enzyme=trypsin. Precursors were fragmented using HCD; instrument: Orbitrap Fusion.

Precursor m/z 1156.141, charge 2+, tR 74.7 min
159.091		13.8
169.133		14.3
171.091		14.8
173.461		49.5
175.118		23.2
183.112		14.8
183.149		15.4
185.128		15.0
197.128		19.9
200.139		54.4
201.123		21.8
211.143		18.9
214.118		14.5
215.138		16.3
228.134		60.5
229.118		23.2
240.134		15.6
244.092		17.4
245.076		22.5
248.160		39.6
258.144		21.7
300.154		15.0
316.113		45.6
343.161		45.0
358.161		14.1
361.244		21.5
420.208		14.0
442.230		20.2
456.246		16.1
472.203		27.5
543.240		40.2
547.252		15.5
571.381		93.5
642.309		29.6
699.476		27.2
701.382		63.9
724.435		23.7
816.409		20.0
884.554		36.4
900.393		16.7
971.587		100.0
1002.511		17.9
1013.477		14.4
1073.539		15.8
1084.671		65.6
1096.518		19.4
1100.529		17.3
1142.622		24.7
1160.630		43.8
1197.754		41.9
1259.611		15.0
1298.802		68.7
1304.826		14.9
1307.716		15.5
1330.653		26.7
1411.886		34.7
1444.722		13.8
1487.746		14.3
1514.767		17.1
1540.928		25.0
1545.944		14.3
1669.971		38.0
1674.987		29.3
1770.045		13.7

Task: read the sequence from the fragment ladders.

The 2+ precursor ion, m/z 1156.141, has neutral mass 2310.267 Da.

The y ions, taken from the C-terminus, build up from water plus a proton (19.018):
y2 248.160: +229.142 = a gap that may be K + T (this step gives no order)
y3 361.244: +113.084 = L/I
y5 571.381: +210.137 = a gap that may be L/I + P (this step gives no order)
y6 699.476: +128.095 = K
y8 884.554: +185.078 = a gap that may be A + N, or G + Q (this step gives no order)
y9 971.587: +87.033 = S
y10 1084.671: +113.084 = L/I
y11 1197.754: +113.083 = L/I
y12 1298.802: +101.048 = T
y13 1411.886: +113.084 = L/I
y14 1540.928: +129.042 = E
y15 1669.971: +129.043 = E
Going from the last y ion to the whole peptide (MH+): 641.30 = residues left unassigned

The b ladder begins at 1.007 (a proton) and is read from the N-terminus:
b2 228.134: +227.127 = a gap that may be A + R, or L/I + N, or Q + V (this step gives no order)
b3 343.161: +115.027 = D
b4 472.203: +129.042 = E
b5 543.240: +71.037 = A
b6 642.309: +99.069 = V
b8 900.393: +258.084 = a mass that would fit E + E
b9 1013.477: +113.084 = L/I

Partial sequence: <gap 227.127>DEAVEELTLLS<gap 185.078>K<gap 210.137>L<gap 229.142>. I and L are not distinguished.

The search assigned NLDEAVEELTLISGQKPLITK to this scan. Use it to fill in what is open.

The gap of 227.127 is NL, calculated 227.127.
The gap of 185.078 is GQ, calculated 185.080.
The gap of 210.137 is PL, calculated 210.137.
The gap of 229.142 is TK, calculated 229.143.
Calculated mass 2310.268 Da; observed 2310.267 Da.

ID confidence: 99%
Annotated peaks: y2 = 248.160; y3 = 361.244; y5 = 571.381; y6 = 699.476; y8 = 884.554; y9 = 971.587; y10 = 1084.671; y11 = 1197.754; y12 = 1298.802; y13 = 1411.886; y14 = 1540.928; y15 = 1669.971; b2 = 228.134; b3 = 343.161; b4 = 472.203; b5 = 543.240; b6 = 642.309; b8 = 900.393; b9 = 1013.477; b10-H2O = 1096.518; a2 = 200.139; int. IS-H2O = 183.112; int. PL-CO = 183.149; int. LT-H2O = 197.128; int. IS = 201.123; int. PL = 211.143; int. LT = 215.138; int. LD = 229.118; int. ISG-H2O = 240.134; int. DE = 245.076; int. ISG = 258.144; int. EAV = 300.154; int. DEA = 316.113; int. LDE = 358.161